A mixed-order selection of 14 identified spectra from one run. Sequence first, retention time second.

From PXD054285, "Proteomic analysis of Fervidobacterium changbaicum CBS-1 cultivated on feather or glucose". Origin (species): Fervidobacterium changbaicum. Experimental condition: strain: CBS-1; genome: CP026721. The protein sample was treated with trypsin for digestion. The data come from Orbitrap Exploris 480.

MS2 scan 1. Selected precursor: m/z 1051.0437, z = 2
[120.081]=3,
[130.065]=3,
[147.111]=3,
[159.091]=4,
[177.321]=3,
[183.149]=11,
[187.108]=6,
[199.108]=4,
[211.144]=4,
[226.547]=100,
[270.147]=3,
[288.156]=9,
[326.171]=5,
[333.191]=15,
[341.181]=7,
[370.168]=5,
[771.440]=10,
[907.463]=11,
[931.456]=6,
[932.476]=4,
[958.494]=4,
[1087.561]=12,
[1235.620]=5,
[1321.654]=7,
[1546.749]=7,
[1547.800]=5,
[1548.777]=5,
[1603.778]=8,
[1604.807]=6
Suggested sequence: SVTPIGPQSFGVC(cam)PELVWK
Est. probability: 99%
Peaks accounted for:
mz,ion
120.081,immonium F
147.111,y1
159.091,immonium W
187.108,b2
270.147,b3-H2O
288.156,b3
333.191,y2
370.168,internal-GPQS
771.440,y6
907.463,y16 2+
931.456,y7
1087.561,y9
1321.654,y11
1546.749,y13
1603.778,y14
RT (min): 96.5

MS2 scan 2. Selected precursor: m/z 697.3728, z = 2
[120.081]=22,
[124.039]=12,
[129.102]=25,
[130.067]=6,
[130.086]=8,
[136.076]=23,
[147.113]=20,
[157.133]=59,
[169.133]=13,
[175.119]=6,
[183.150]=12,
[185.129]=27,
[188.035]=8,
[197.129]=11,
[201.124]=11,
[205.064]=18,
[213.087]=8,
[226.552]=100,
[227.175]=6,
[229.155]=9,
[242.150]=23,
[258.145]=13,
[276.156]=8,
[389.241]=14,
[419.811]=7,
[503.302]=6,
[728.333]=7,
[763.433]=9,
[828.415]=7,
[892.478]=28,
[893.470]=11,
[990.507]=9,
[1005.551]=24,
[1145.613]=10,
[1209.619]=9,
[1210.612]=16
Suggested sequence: ALGM(ox)LENFILEK
Est. probability: 99%
Peaks accounted for:
mz,ion
120.081,immonium F
129.102,y1-H2O
130.086,y1-NH3
147.113,y1
157.133,a2
185.129,b2
205.064,internal-GM(ox)
227.175,internal-IL
242.150,b3
258.145,y2-H2O
276.156,y2
389.241,y3
728.333,b7-NH3
763.433,y6
892.478,y7
1209.619,y10
RT (min): 85.9

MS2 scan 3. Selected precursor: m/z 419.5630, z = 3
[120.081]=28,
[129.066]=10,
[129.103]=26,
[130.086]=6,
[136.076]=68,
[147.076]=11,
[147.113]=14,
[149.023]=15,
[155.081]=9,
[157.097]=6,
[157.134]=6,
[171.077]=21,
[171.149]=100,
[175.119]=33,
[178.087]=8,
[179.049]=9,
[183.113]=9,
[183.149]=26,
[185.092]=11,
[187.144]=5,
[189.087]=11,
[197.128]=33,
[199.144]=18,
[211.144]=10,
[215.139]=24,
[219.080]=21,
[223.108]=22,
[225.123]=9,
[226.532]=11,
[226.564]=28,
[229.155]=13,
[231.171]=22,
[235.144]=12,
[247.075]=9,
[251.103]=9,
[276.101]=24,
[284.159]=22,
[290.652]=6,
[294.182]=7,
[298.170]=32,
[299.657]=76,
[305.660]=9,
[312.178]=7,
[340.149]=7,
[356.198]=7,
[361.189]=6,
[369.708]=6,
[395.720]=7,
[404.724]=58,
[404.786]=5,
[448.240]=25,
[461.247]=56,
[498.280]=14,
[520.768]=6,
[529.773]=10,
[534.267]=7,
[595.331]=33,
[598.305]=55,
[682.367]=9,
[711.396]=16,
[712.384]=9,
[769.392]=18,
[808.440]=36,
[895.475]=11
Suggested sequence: VVYSPLHGTGAR
Est. probability: 99%
Peaks accounted for:
mz,ion
129.066,internal-GA
136.076,immonium Y
157.097,internal-SP-CO
171.149,a2
175.119,y1
183.149,internal-PL-CO
185.092,internal-SP
199.144,b2
211.144,internal-PL
223.108,internal-YS-CO
251.103,internal-YS
290.652,y6-H2O 2+
299.657,y6 2+
356.198,y7 2+
395.720,y8-H2O 2+
404.724,y8 2+
448.240,y9 2+
461.247,y5
520.768,y10-H2O 2+
529.773,y10 2+
598.305,y6
711.396,y7
808.440,y8
895.475,y9
RT (min): 28.0

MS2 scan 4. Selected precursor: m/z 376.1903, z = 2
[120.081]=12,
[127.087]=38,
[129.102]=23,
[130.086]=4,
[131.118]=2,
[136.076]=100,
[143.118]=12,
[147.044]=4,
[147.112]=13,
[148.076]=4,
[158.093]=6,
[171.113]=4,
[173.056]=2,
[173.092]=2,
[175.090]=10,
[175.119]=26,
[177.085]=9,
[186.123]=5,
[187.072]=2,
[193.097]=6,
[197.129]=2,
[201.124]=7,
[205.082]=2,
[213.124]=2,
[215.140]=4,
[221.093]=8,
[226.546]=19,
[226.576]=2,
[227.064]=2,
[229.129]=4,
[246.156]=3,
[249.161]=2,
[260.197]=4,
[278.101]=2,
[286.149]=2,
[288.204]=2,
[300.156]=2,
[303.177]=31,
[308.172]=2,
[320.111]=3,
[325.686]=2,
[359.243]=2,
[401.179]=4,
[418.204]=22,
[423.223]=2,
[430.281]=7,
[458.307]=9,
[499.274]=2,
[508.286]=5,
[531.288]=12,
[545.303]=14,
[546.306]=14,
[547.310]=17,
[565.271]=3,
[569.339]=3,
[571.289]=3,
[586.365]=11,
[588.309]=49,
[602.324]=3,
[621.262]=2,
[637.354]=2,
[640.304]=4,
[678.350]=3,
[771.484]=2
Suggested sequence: YGIDGAR
Est. probability: 99%
Peaks accounted for:
mz,ion
136.076,immonium Y
143.118,internal-GI-CO
158.093,y1-NH3
171.113,internal-GI
173.056,internal-DG
175.119,y1
193.097,a2
221.093,b2
229.129,y2-NH3
246.156,y2
286.149,y3-NH3
303.177,y3
401.179,y4-NH3
418.204,y4
531.288,y5
571.289,y6-NH3
588.309,y6
RT (min): 22.4

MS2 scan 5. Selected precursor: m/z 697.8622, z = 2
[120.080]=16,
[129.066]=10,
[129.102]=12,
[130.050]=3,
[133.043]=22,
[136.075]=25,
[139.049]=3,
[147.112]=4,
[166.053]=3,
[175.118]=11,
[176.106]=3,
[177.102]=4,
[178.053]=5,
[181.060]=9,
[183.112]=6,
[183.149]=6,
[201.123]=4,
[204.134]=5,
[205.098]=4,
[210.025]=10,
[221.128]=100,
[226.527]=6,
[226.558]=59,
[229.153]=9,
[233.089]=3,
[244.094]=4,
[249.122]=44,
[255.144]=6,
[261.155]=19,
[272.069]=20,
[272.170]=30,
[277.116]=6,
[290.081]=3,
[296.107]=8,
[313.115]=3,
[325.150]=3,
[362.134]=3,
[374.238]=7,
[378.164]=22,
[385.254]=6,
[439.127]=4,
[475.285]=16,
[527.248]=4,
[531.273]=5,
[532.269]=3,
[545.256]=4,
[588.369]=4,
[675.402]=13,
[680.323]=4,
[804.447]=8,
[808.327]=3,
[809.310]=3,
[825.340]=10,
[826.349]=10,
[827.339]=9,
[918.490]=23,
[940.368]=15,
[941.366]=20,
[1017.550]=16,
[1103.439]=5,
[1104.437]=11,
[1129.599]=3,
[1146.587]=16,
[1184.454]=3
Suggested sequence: TFEVNESITIGGK
Est. probability: 99%
Peaks accounted for:
mz,ion
120.080,immonium F
129.102,y1-H2O
147.112,y1
183.112,internal-SI-H2O
201.123,internal-SI
204.134,y2
221.128,a2
244.094,internal-NE
249.122,b2
261.155,y3
277.116,internal-FE
374.238,y4
378.164,b3
475.285,y5
588.369,y6
675.402,y7
804.447,y8
918.490,y9
1017.550,y10
1146.587,y11
RT (min): 62.7

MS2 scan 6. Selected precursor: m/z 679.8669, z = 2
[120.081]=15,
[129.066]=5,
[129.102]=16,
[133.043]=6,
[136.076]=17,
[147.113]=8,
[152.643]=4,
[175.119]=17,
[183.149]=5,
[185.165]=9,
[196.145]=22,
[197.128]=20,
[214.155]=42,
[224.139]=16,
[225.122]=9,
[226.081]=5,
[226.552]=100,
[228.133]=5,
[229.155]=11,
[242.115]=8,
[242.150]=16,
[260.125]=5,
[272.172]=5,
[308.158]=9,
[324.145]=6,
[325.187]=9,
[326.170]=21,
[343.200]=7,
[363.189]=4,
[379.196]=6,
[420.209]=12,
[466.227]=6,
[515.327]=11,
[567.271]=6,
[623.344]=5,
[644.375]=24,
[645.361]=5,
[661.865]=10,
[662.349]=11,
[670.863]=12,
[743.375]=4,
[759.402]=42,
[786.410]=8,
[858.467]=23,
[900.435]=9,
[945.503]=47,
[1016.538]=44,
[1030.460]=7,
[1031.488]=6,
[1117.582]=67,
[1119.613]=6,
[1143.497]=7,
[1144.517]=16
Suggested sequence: QLTASVDELNLR
Est. probability: 99%
Peaks accounted for:
mz,ion
175.119,y1
214.155,a2
224.139,b2-H2O
225.122,b2-NH3
228.133,internal-LN
242.115,internal-TAS-H2O
242.150,b2
260.125,internal-TAS
325.187,b3-H2O
326.170,b3-NH3
343.200,b3
515.327,y4
644.375,y5
670.863,parent-H2O 2+
759.402,y6
858.467,y7
945.503,y8
1016.538,y9
1117.582,y10
RT (min): 63.5

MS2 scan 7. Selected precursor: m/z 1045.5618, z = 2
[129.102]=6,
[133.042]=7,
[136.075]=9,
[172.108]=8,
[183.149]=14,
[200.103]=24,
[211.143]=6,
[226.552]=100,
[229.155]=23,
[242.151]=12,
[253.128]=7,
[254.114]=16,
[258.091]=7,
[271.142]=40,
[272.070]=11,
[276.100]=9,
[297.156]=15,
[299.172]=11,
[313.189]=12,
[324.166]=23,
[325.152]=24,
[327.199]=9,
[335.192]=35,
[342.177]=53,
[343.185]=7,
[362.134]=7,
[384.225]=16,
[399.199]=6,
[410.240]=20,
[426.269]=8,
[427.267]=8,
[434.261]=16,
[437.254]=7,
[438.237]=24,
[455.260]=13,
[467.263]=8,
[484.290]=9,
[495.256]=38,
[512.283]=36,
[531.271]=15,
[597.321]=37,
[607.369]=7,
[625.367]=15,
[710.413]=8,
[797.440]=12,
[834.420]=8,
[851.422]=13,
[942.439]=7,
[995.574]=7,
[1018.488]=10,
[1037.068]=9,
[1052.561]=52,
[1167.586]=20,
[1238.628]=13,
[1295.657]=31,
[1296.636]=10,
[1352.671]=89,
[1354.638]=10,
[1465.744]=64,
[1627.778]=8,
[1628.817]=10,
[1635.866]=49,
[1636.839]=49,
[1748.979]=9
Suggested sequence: QAAAIGIIGGADGPTSIYVSTK
Est. probability: 99%
Peaks accounted for:
mz,ion
129.102,y1-H2O
136.075,immonium Y
172.108,a2
200.103,b2
242.151,internal-AIG
253.128,b3-H2O
254.114,b3-NH3
271.142,b3
299.172,internal-IGGA
313.189,internal-AAIG
324.166,b4-H2O
325.152,b4-NH3
335.192,y3
342.177,b4
427.267,a5
434.261,y4
437.254,b5-H2O
438.237,b5-NH3
455.260,b5
484.290,a6
495.256,b6-NH3
512.283,b6
597.321,y5
625.367,b7
710.413,y6
797.440,y7
1052.561,y10
1167.586,y11
1238.628,y12
1295.657,y13
1352.671,y14
1465.744,y15
1635.866,y17
RT (min): 79.3

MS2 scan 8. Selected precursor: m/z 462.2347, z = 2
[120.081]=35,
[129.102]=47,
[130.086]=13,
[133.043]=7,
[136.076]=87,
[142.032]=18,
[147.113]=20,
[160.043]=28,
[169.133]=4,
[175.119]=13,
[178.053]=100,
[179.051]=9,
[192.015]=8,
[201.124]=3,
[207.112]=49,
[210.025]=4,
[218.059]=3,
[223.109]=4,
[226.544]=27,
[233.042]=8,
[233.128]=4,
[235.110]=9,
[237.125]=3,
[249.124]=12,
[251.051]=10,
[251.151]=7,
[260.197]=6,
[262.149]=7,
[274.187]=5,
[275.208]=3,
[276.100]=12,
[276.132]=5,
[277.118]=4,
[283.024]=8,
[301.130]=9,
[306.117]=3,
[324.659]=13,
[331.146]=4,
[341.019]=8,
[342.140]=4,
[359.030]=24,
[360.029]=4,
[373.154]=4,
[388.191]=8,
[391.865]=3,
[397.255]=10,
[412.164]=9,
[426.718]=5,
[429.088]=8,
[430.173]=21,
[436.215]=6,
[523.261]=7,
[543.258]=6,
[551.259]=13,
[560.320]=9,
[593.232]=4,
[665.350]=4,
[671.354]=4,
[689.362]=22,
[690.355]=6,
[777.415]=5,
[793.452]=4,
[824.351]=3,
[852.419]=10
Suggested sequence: AYEYHLK
Est. probability: 99%
Peaks accounted for:
mz,ion
129.102,y1-H2O
130.086,y1-NH3
136.076,immonium Y
147.113,y1
207.112,a2
235.110,b2
260.197,y2
397.255,y3
412.164,internal-EYH-H2O
426.718,y6 2+
430.173,internal-EYH
543.258,internal-EYHL
560.320,y4
593.232,internal-YEYH
671.354,y5-H2O
689.362,y5
852.419,y6
RT (min): 22.4

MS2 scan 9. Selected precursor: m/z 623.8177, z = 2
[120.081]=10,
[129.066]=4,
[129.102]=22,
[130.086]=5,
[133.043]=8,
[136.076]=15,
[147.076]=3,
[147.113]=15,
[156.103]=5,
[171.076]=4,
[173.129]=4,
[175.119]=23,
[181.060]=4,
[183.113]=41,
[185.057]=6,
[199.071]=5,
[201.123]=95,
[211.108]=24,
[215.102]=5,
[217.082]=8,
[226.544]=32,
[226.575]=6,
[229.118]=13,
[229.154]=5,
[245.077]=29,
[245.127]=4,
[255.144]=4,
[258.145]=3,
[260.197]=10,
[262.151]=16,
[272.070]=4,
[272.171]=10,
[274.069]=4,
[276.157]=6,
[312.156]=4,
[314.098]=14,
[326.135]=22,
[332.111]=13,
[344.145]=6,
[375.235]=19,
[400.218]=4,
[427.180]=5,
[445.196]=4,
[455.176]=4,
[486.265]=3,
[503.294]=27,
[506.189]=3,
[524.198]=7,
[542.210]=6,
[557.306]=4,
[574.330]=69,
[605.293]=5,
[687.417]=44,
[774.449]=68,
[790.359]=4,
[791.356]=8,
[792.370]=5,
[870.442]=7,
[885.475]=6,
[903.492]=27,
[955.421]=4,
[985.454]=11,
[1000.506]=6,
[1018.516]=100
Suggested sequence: EVDESLAQLSR
Est. probability: 99%
Peaks accounted for:
mz,ion
175.119,y1
199.071,internal-ES-H2O
201.123,a2
211.108,b2-H2O
215.102,internal-VD
217.082,internal-ES
229.118,b2
245.077,internal-DE
245.127,y2-NH3
262.151,y2
314.098,internal-DES-H2O
326.135,b3-H2O
332.111,internal-DES
344.145,b3
375.235,y3
400.218,internal-SLAQ
445.196,internal-DESL
455.176,b4-H2O
486.265,y4-NH3
503.294,y4
542.210,b5-H2O
557.306,y5-NH3
574.330,y5
687.417,y6
774.449,y7
885.475,y8-H2O
903.492,y8
1000.506,y9-H2O
1018.516,y9
RT (min): 50.7

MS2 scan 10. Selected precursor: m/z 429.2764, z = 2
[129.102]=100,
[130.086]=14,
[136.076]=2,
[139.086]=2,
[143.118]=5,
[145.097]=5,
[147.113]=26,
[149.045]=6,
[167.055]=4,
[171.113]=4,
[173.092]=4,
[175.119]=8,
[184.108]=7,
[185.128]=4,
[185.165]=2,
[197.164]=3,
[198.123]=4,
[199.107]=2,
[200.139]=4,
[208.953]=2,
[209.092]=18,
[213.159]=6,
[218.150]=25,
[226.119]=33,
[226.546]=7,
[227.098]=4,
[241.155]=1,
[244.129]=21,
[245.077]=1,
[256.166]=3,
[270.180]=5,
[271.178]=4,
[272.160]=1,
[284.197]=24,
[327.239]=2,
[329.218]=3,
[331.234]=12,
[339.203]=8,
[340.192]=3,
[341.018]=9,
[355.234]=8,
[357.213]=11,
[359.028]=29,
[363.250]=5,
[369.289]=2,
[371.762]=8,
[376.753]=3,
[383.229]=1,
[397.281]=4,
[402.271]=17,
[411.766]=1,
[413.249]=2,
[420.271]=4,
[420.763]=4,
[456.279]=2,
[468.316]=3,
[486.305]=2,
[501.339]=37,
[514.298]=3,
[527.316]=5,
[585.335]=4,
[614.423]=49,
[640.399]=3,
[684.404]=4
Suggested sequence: DKIVALAK
Est. probability: 99%
Peaks accounted for:
mz,ion
129.102,y1-H2O
130.086,y1-NH3
143.118,internal-VA-CO
147.113,y1
171.113,internal-VA
185.128,internal-AL
185.165,internal-IV-CO
200.139,y2-H2O
213.159,internal-IV
218.150,y2
226.119,b2-H2O
244.129,b2
256.166,internal-ALA
284.197,internal-IVA
329.218,a3
331.234,y3
339.203,b3-H2O
355.234,internal-VALA
357.213,b3
363.250,y7-NH3 2+
371.762,y7 2+
397.281,internal-IVAL
402.271,y4
420.271,parent-H2O 2+
420.763,parent-NH3 2+
456.279,b4
501.339,y5
527.316,b5
614.423,y6
640.399,b6
RT (min): 23.9

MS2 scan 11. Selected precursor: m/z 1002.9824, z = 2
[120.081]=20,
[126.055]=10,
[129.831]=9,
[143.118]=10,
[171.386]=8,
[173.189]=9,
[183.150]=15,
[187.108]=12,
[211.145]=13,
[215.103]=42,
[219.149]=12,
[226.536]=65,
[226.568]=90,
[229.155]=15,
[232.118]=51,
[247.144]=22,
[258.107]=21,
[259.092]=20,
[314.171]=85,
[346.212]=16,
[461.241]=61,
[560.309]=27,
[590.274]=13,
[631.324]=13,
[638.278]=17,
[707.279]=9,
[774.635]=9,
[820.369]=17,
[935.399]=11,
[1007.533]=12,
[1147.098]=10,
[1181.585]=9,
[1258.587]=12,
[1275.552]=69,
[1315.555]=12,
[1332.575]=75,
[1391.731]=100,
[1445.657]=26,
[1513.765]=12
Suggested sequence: DVVFVLGPGWDTENAEEK
Est. probability: 99%
Peaks accounted for:
mz,ion
120.081,immonium F
187.108,a2
215.103,b2
219.149,internal-VF-CO
247.144,internal-VF
259.092,internal-EE
314.171,b3
346.212,internal-VVF
461.241,b4
560.309,b5
590.274,y5
638.278,y11 2+
820.369,y7
935.399,y8
1275.552,y11
1315.555,y12-NH3
1332.575,y12
1445.657,y13
RT (min): 94.5

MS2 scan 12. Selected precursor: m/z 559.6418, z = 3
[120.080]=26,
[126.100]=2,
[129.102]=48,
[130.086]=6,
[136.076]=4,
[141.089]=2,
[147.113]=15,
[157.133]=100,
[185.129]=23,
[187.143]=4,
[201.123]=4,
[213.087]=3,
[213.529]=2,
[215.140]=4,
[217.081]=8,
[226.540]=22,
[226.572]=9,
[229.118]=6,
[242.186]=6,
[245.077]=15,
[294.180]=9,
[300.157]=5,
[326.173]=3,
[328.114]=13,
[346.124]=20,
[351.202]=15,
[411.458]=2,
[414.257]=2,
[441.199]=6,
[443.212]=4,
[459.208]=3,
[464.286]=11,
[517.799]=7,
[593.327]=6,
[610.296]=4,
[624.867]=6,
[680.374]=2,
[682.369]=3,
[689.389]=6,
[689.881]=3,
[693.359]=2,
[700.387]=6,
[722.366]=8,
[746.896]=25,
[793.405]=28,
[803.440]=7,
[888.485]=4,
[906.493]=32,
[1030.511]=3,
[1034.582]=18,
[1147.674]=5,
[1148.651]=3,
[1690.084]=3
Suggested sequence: ALDETLKIAEELGFK
Est. probability: 99%
Peaks accounted for:
mz,ion
120.080,immonium F
129.102,y1-H2O
130.086,y1-NH3
147.113,y1
157.133,a2
185.129,b2
187.143,internal-TL-CO
201.123,internal-LD-CO
215.140,internal-TL
217.081,internal-DE-CO
229.118,internal-LD
242.186,internal-LK
245.077,internal-DE
294.180,y2
300.157,b3
328.114,internal-DET-H2O
346.124,internal-DET
351.202,y3
443.212,internal-IAEE
459.208,internal-LDET
464.286,y4
517.799,y9 2+
593.327,y5
624.867,y11 2+
680.374,y12-H2O 2+
689.389,y12 2+
722.366,y6
746.896,y13 2+
793.405,y7
803.440,y14 2+
888.485,y8-H2O
906.493,y8
1034.582,y9
1147.674,y10
RT (min): 93.8

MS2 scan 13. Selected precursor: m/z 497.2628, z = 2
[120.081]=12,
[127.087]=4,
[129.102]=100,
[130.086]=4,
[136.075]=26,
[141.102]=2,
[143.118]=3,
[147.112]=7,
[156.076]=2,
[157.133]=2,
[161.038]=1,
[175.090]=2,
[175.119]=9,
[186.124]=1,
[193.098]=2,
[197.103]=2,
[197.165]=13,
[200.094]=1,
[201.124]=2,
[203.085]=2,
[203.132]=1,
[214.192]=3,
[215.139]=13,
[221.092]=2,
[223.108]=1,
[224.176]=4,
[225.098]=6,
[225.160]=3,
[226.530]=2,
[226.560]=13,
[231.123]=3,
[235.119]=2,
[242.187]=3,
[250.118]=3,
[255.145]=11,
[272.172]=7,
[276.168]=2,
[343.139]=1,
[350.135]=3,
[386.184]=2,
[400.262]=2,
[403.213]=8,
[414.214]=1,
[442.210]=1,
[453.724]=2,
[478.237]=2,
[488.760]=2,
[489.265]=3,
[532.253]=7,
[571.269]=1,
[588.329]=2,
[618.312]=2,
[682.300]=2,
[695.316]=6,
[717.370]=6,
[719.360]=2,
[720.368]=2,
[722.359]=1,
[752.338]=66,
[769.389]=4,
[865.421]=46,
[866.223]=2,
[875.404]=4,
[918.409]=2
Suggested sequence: KLGYEMPR
Est. probability: 99%
Peaks accounted for:
mz,ion
136.075,immonium Y
175.119,y1
193.098,internal-GY-CO
214.192,a2
221.092,internal-GY
224.176,b2-H2O
225.160,b2-NH3
242.187,b2
255.145,y2-NH3
272.172,y2
350.135,internal-GYE
386.184,y3-NH3
403.213,y3
532.253,y4
695.316,y5
722.359,b6
752.338,y6
865.421,y7
RT (min): 28.6

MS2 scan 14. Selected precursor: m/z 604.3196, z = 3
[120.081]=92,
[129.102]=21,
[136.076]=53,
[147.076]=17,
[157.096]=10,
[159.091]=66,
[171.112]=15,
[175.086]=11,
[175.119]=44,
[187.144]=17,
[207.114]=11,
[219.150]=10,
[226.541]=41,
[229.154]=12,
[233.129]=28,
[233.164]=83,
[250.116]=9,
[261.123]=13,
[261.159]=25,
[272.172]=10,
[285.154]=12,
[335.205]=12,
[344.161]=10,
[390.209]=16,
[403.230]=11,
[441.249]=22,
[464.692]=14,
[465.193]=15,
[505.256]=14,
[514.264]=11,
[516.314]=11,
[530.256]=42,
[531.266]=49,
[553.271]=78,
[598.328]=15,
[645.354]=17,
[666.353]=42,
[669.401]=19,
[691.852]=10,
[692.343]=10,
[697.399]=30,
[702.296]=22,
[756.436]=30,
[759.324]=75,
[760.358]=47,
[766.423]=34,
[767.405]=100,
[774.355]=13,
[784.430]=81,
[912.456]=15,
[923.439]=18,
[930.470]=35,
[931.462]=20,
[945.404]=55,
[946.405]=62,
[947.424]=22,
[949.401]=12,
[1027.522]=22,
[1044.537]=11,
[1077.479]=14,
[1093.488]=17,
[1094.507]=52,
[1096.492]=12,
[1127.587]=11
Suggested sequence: IDRVGGVSPYTIYQSR
Est. probability: 99%
Peaks accounted for:
mz,ion
136.076,immonium Y
175.119,y1
390.209,y3
441.249,b9 2+
505.256,y8-H2O 2+
514.264,y8 2+
553.271,y4
598.328,b6
666.353,y5
669.401,a7
697.399,b7
756.436,a8
766.423,b8-H2O
767.405,y6
784.430,b8
912.456,y7-H2O
930.470,y7
1027.522,y8
1044.537,b10
1127.587,b11-H2O
Likely co-fragmented peptide: IGNYDEIIDR/2 at m/z 604.30, with b2 171.112, b3 285.154, y3 403.230, y4 516.314, y5 645.354, y9 1094.507
RT (min): 55.2